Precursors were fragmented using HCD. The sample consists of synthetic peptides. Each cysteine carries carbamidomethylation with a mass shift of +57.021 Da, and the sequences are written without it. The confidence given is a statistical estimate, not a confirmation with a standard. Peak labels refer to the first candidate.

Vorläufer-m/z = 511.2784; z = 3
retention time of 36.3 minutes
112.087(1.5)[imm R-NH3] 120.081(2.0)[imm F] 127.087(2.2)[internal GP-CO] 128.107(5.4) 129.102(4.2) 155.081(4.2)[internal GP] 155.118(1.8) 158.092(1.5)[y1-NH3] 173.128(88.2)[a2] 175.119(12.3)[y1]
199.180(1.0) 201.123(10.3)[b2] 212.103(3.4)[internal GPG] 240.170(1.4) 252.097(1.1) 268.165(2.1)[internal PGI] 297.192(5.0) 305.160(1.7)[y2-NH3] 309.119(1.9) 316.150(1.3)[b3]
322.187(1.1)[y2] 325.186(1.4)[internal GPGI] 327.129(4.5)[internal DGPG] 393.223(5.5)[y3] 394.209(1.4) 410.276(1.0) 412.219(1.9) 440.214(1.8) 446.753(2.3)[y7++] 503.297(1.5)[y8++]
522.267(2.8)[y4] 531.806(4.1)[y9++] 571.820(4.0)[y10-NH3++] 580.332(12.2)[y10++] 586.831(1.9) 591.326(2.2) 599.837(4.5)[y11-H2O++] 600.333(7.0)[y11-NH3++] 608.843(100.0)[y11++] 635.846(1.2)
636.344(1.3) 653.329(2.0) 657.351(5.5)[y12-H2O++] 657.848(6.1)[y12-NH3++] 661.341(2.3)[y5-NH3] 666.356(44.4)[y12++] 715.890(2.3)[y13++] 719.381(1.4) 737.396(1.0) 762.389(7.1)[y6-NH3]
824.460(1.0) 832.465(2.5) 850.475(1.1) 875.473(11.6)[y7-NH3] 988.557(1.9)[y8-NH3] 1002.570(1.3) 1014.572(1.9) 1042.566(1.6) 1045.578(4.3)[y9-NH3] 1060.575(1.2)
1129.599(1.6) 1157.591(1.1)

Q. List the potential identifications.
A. TVDGPGILTREAFR
Certainty: 99%

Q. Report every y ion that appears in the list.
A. y1, y2, y3, y4, y7, y8, y9, y10, y11, y12 and y13.

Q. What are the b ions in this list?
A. b2 and b3.

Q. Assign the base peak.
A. m/z 608.843: y11++, the last 11 residues (GPGILTREAFR), charge 2+.

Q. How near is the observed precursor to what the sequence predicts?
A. Theoretical m/z 511.2791; mass error -1.3 ppm.